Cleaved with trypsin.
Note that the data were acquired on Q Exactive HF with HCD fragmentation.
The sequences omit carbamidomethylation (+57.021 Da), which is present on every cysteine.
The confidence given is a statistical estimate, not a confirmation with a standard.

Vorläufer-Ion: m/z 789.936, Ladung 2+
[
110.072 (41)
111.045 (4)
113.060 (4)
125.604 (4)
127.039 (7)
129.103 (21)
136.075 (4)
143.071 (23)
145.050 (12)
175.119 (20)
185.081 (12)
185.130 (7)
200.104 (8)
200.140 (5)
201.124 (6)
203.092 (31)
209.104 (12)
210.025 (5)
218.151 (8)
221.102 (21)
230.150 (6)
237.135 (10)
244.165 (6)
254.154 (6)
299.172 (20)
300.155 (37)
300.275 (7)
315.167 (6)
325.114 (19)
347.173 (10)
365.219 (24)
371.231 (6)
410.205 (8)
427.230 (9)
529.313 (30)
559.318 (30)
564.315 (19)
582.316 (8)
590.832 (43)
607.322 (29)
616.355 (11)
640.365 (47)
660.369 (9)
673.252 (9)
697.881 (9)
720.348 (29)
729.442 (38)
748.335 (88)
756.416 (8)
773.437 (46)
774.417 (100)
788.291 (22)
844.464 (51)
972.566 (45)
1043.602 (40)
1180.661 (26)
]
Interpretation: ALDVHAKDLKANGAR
Posterior probability: 99%
Monoisotopic mass: 1577.8638 Da; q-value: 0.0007; Measured neutral mass: 1577.857 Da; Order taken from the database: A1-L2, K10-A14
Ion assignments:
H immonium 110.072
y1 175.119
b2 185.130
internal AK 200.140
internal HA 209.104
internal VH 237.135
b3 300.155
internal AKD 315.167
y7(2+) 365.219
y11-NH3(2+) 582.316
y11(2+) 590.832
b6 607.322
y6 616.355
y12(2+) 640.365
y13(2+) 697.881
y7 729.442
y8 844.464
y9 972.566
y10 1043.602
y11 1180.661